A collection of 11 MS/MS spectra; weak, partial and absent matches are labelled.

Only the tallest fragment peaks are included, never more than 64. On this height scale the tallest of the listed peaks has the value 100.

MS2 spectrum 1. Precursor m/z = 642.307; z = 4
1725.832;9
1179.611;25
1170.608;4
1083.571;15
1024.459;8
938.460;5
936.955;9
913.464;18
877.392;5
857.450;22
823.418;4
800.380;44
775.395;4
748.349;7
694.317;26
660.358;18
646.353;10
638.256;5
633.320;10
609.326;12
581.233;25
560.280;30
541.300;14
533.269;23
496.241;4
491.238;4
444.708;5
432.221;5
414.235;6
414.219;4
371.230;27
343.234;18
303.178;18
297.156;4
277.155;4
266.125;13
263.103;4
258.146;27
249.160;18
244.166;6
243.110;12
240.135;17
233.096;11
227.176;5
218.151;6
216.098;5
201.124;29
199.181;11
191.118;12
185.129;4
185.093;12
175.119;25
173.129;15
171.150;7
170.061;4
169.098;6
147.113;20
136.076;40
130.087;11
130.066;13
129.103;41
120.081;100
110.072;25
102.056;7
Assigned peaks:
ion	m/z
E immonium	102.056
H immonium	110.072
F immonium	120.081
Y immonium	136.076
y1	175.119
b2	266.125
y2	303.178
y3	432.221
y4	533.269
b5	581.233
y5	646.353
b6	694.317
y6	775.395
y14(2+)	936.955
y7	938.460
y13	1725.832
Candidates:
  HQEGEIFDTEKEK[Carbamidomethyl]YEITEQR 20%
  HQEGEIFDTEK[Carbamidomethyl]EKYEITEQR 15%
  HQEGEIFD[Carbamidomethyl]TEKEKYEITEQR 10%
  HQEGEIFDTEKE[Carbamidomethyl]KYEITEQR 10%
  something else 45%
These differ only in where the modification sits.
Measured neutral mass: 2565.199 Da

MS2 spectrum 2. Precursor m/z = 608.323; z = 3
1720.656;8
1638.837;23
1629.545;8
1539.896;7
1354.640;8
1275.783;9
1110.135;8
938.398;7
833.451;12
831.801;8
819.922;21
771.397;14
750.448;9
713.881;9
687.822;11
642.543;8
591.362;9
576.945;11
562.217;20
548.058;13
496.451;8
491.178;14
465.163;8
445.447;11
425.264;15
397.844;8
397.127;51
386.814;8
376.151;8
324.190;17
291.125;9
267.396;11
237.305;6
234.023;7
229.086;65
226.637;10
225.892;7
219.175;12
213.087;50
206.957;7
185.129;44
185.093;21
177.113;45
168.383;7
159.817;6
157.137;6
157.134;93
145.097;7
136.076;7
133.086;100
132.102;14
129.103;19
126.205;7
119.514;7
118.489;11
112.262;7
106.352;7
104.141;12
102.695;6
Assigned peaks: no ion series assigned
Candidates: not identified
Measured neutral mass: 1821.947 Da

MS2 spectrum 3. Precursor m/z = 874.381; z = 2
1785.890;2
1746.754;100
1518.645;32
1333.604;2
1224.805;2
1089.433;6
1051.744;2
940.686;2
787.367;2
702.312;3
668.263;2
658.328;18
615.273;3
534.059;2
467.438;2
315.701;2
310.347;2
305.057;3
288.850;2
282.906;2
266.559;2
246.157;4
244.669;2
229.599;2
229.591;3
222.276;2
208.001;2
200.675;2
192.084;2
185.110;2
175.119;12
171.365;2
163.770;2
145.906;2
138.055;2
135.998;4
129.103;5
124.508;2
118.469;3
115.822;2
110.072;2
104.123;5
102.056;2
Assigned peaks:
ion	m/z
E immonium	102.056
y1	175.119
b5	615.273
y6	658.328
b6	702.312
y7	787.367
b9	1089.433
y13	1518.645
parent	1746.754
Candidates:
  IDDRDSEEEGPSNQR selected as M+1 90%
Chemical formula: C67H107N23O32
Explained intensity: 70%
Protein match: ATP-dependent RNA helicase DDX54 (Ddx54, Q8K4L0)
Measured neutral mass: 1746.747 Da (M+1 peak)
Order taken from the database: I1-D2, D3-D5, G10-Q14

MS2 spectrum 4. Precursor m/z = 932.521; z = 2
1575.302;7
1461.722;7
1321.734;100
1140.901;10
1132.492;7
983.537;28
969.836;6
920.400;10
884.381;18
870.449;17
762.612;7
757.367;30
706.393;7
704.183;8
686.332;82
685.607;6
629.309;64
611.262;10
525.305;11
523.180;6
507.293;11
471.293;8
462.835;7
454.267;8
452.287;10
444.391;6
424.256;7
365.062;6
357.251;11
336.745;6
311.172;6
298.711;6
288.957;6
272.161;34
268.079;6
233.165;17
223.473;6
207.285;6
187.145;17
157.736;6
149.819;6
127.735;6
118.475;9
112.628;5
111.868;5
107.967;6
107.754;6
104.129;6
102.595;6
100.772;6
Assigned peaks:
ion	m/z
a2	187.145
b3	272.161
b5-H2O	424.256
internal PAGIL	452.287
b6-H2O	525.305
y6	629.309
y7	686.332
y8	757.367
y9	870.449
y10	983.537
y14	1321.734
Candidates:
  TLGLGTPAGILLAGPPGC[Propionamide]GK 35%
  something else 65%
Measured neutral mass: 1863.027 Da

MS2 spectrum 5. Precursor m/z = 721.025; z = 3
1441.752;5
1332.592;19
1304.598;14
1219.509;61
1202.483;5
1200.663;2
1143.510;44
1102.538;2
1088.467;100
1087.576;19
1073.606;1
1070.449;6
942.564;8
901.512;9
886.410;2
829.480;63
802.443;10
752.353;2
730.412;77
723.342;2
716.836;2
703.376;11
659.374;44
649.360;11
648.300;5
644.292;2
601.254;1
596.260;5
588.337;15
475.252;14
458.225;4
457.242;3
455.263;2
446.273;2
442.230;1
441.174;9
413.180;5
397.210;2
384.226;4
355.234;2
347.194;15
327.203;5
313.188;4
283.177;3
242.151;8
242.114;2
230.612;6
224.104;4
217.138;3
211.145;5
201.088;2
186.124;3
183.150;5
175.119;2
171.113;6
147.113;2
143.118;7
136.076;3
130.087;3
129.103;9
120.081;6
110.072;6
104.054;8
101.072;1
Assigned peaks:
ion	m/z
Q immonium	101.072
M immonium	104.054
H immonium	110.072
y1-H2O	129.103
y1-NH3	130.087
Y immonium	136.076
internal VA-CO	143.118
y1	147.113
internal VA	171.113
internal AE	201.088
internal IQ	242.151
internal PK[Carbamidomethyl]	283.177
internal AIQ	313.188
y3	347.194
internal IVAA	355.234
internal AAIQ	384.226
a4	413.180
b4	441.174
internal IQAE	442.230
y4-H2O	457.242
y4-NH3	458.225
y4	475.252
y5	588.337
b10-H2O(2+)	601.254
internal PK[Carbamidomethyl]YSD	648.300
y6	659.374
b6	723.342
y7	730.412
y8	829.480
b7	886.410
y9	942.564
b9-H2O	1070.449
y10	1073.606
b9	1088.467
b10-NH3	1202.483
b10	1219.509
a11	1304.598
b11	1332.592
Candidates:
  STDHPK[Carbamidomethyl]YSDMIVAAIQAEK 70%
  something else 30%
Measured neutral mass: 2160.053 Da

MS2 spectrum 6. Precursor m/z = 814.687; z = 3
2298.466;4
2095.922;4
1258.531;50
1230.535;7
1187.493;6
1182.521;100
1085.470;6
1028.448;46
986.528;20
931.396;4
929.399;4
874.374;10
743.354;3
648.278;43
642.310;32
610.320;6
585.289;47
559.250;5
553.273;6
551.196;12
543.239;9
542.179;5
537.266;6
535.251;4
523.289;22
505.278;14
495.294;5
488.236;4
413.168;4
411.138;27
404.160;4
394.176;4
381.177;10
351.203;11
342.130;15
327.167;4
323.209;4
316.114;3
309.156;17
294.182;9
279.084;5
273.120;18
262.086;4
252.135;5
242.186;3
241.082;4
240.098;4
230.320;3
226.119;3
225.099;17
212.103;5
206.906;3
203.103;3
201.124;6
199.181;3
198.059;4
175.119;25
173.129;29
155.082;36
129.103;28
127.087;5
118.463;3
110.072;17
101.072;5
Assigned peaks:
ion	m/z
H immonium	110.072
internal PG-CO	127.087
internal PG	155.082
a2	173.129
y1	175.119
b2	201.124
internal GPG	212.103
internal HS	225.099
internal GAP	226.119
internal PGP	252.135
internal PGPG	309.156
b4-H2O	327.167
internal PGPE	381.177
internal PGPGPE	535.251
y10(2+)	543.239
b6	553.273
y5	648.278
y7	874.374
b10	929.399
y8	931.396
y9	1028.448
y10	1085.470
y11	1182.521
b14	1187.493
a15	1230.535
b15	1258.531
Candidates:
  SLSGAHSSSDSGGGAPGPGPEPC[Carbamidomethyl]SER selected as M+2 90%
Chemical formula: C96H150N32O41S
Explained intensity: 57%
Protein match: Serine/arginine repetitive matrix protein 3 (Srrm3, Q80WV7)
Measured neutral mass: 2441.039 Da (M+2 peak)
Order taken from the database: S1-L2, S3-H6, S7-D10, S11-G14, P20-E21, P22-E25

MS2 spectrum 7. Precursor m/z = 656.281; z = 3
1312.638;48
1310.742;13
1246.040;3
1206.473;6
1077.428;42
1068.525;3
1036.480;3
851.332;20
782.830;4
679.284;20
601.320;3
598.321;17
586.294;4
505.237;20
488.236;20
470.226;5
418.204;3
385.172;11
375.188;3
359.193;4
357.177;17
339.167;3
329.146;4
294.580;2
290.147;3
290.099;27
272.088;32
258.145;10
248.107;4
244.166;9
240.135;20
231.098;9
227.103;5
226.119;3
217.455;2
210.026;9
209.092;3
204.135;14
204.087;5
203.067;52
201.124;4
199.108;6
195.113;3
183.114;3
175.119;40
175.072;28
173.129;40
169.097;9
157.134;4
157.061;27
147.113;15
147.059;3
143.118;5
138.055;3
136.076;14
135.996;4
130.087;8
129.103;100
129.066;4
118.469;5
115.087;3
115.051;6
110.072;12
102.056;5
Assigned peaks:
ion	m/z
E immonium	102.056
a2	175.072
y1	175.119
b2	203.067
b3-H2O	272.088
b3	290.099
y2	290.147
internal TEK	359.193
b4-H2O	385.172
y3	418.204
internal TEKE	488.236
y4	505.237
y5	679.284
y13(2+)	782.830
y7	851.332
y9	1077.428
y10	1206.473
Candidates:
  SDSITEKEPEGDC[Propionamide]SQDR 90%
Chemical formula: C76H123N23O36S
Explained intensity: 40%
Protein match: Nucleolar GTP-binding protein 2 (Gnl2, Q99LH1)
Measured neutral mass: 1965.821 Da
Order taken from the database: S1-D2, T5-K7, P9-E10, G11-D12

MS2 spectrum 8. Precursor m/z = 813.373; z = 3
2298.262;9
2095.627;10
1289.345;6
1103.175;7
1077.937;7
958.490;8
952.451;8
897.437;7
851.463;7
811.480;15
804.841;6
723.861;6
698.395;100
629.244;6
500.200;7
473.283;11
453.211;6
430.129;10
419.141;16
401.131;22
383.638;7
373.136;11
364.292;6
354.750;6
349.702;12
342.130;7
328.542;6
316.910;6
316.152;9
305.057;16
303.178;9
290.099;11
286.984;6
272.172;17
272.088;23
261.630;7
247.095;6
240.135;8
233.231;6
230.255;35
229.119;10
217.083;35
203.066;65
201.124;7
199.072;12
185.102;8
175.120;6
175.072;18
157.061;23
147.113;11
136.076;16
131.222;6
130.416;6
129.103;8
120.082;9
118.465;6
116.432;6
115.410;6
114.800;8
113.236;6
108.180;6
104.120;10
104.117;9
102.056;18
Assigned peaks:
ion	m/z
E immonium	102.056
a2	175.072
y1	175.120
internal SE-H2O	199.072
internal EV-CO	201.124
b2	203.066
internal SE	217.083
internal EV	229.119
b3-H2O	272.088
b3	290.099
y3	303.178
internal SEV	316.152
internal EPD	342.130
y7(2+)	349.702
b4-H2O	401.131
b4	419.141
y5	473.283
b5-H2O	500.200
b6-H2O	629.244
y7	698.395
y8	811.480
y18-NH3(2+)	952.451
Candidates:
  SDSEVEPDGEHNTTELPQAVAGR 90%
Chemical formula: C99H156N30O42
Explained intensity: 53%
Protein match: Suppressor of SWI4 1 homolog (Ppan, Q91YU8)
Measured neutral mass: 2437.097 Da
Order taken from the database: S1-D2, V5-E15, P17-Q18, A19-V20, A21-G22

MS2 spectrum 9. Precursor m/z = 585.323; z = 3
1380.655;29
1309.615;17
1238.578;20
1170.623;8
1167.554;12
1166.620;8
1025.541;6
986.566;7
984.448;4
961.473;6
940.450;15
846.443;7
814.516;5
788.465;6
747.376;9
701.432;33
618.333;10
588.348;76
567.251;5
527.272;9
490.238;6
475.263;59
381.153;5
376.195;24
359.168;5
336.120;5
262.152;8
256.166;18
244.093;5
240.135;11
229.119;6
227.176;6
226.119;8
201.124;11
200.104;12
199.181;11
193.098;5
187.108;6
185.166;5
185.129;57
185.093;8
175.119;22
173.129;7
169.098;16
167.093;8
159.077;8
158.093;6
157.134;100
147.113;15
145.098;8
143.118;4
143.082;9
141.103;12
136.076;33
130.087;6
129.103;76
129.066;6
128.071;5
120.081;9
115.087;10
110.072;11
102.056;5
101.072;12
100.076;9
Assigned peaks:
ion	m/z
Q immonium	101.072
E immonium	102.056
H immonium	110.072
b2(2+)	129.103
y1-NH3	158.093
y1	175.119
y2	262.152
y3-NH3	359.168
y3	376.195
y4	475.263
b9(2+)	527.272
y5	588.348
y6	701.432
y7	814.516
b8	940.450
y9	986.566
b10	1166.620
Candidates:
  KKTH[Oxidation]QEGDILLVNSR 65%
  something else 35%
Measured neutral mass: 1752.947 Da

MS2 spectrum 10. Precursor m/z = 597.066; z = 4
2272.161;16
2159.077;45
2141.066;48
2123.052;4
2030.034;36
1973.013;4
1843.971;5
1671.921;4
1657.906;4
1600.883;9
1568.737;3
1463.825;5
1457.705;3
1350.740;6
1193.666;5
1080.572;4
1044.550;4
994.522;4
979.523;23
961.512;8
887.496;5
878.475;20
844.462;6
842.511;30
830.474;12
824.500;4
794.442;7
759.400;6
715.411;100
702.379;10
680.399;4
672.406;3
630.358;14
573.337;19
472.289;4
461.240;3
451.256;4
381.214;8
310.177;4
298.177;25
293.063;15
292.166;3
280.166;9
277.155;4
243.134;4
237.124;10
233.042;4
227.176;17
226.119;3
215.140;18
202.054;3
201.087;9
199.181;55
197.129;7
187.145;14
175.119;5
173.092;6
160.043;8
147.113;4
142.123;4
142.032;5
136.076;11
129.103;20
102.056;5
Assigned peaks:
ion	m/z
E immonium	102.056
Y immonium	136.076
y1	175.119
a2	199.181
b2	227.176
internal PVT-H2O	280.166
internal PVT	298.177
y5	573.337
y6	702.379
y7	830.474
y11	1350.740
y12	1463.825
y13	1600.883
y14	1671.921
y15	1843.971
y16	1973.013
y17	2030.034
y18-H2O	2141.066
y18	2159.077
y19	2272.161
Candidates:
  LLEGED[Carbamidomethyl]AHLTQYKKEPVTTR 35%
  LLEGEDAH[Carbamidomethyl]LTQYKKEPVTTR 15%
  LLE[Carbamidomethyl]GEDAHLTQYKKEPVTTR 10%
  LLEGE[Carbamidomethyl]DAHLTQYKKEPVTTR 10%
  something else 30%
These differ only in where the modification sits.
Measured neutral mass: 2384.235 Da

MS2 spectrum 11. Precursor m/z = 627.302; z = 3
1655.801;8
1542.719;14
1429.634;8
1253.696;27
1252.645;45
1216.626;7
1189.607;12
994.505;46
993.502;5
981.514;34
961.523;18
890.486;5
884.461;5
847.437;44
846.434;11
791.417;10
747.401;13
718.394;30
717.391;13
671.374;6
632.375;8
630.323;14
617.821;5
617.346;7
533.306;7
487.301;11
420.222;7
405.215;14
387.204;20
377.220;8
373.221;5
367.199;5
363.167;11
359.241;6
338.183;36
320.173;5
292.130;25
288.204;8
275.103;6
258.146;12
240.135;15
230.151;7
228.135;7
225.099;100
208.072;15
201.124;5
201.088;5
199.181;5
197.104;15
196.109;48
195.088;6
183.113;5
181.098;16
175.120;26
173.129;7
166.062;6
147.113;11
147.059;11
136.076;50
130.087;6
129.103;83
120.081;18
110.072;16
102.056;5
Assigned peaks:
ion	m/z
H immonium	110.072
y1	175.120
a2	197.104
b2	225.099
internal LSG-H2O	240.135
internal LSG	258.146
b3-H2O	320.173
b3	338.183
y4	420.222
y5	533.306
y6	632.375
y7	747.401
y8	884.461
y9	981.514
y12	1429.634
y13	1542.719
y14	1655.801
Candidates:
  SHLLNC[Carbamidomethyl]C[Propionamide]PHDVLSGTR 75%
  something else 25%
Measured neutral mass: 1878.884 Da

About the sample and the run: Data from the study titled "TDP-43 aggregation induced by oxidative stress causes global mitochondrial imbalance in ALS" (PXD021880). organism=Mus musculus. Digestion was done with trypsin. The measurements were made on Q Exactive HF. Peaks come from MaxQuant's processed lists, in which most multiply charged fragments are given as 1+.